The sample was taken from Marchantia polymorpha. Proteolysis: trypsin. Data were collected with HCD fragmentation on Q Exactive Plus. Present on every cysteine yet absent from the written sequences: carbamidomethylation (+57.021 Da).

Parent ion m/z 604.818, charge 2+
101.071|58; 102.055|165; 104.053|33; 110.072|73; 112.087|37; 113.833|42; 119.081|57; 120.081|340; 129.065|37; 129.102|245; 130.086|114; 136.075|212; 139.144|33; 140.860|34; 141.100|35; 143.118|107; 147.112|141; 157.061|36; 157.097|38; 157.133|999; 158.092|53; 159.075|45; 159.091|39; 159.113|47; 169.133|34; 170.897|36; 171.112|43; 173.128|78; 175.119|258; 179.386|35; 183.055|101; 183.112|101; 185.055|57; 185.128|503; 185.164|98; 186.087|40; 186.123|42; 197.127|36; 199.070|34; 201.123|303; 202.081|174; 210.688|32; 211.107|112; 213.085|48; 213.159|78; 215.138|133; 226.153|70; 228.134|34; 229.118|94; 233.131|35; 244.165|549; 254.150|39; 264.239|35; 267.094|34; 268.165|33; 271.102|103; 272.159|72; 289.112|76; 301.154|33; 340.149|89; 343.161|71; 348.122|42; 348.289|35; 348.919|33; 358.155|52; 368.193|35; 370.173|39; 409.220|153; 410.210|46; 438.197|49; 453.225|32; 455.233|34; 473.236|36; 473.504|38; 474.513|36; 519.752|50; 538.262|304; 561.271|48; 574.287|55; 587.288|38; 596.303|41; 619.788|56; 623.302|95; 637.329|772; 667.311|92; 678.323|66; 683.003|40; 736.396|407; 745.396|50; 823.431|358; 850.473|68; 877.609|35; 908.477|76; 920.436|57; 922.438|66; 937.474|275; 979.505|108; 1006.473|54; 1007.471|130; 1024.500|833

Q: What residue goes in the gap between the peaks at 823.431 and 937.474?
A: A difference of 114.043 is observed; it matches asparagine (N), residue mass 114.043.

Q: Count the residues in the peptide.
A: Peptide length = 11 residues.

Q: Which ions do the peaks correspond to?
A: y(1) at 175.12; y(3) at 409.22; y(4) at 538.26; y(5) at 637.33; y(6) at 736.40; y(7) at 823.43; y(8) at 937.47; y(9) at 1024.50; b(2) at 185.13; b(3) at 272.16; b(5) at 473.24; y(1)-NH3 at 158.09; y(8)-NH3 at 920.44; y(9)-NH3 at 1007.47; b(3)-H2O at 254.15; b(4)-H2O at 368.19; a(2) at 157.13; a(3) at 244.17; parent-NH3++ at 596.30; internal LS-CO at 173.13; internal LS-H2O at 183.11; internal LS at 201.12; internal SN at 202.08; internal VE-H2O at 211.11; internal VE at 229.12; internal SNS-H2O at 271.10; internal SNS at 289.11; immonium E at 102.06; immonium R-NH3 at 112.09; immonium F at 120.08

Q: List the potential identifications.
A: {"ALSNSVVESFR": "99%"}

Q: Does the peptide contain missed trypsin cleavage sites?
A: There are none.

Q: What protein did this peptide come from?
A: Histone deacetylase domain-containing protein (Mp_1g01300, A0AAF6AKA0), residues 413 to 423 (other genes whose proteins hold it: 1).